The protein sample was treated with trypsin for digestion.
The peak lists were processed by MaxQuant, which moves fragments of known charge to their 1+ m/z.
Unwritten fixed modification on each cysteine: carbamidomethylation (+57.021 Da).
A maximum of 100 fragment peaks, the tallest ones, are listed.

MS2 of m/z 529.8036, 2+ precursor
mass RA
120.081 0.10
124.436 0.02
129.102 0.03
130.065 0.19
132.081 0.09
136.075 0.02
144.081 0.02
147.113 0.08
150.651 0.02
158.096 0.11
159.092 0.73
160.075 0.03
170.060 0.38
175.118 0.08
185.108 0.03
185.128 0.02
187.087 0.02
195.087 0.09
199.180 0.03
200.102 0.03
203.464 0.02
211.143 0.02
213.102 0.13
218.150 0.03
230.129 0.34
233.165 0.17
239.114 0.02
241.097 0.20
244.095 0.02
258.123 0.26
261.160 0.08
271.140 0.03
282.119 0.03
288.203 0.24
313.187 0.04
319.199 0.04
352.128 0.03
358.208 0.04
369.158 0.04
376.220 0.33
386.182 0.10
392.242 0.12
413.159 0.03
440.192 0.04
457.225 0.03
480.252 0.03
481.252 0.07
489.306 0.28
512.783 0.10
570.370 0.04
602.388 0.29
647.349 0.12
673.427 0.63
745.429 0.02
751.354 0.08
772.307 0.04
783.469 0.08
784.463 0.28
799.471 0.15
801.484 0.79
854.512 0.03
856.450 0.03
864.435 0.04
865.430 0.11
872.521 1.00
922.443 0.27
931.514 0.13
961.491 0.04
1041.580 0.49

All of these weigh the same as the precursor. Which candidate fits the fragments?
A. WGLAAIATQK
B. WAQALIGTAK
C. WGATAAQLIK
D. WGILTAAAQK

WAQALIGTAK, labeled B.

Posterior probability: 0.99
Peak assignments: 872.521 (y9); 801.484 (y8); 159.092 (immonium W); 673.427 (y7); 230.129 (a2); 376.220 (y4); 602.388 (y6); 489.306 (y5); 784.463 (y8-17); 258.123 (b2); 392.242 (y8-18^2); 386.182 (b3); 783.469 (y8-18); 147.113 (y1); 440.192 (b4-17); 358.208 (y4-18); 369.158 (b3-17); 319.199 (y3); 313.187 (QAL internal); 218.150 (y2); 271.140 (AQA internal); 854.512 (y9-18); 129.102 (y1-18); 200.102 (AQ internal); 185.128 (AL internal)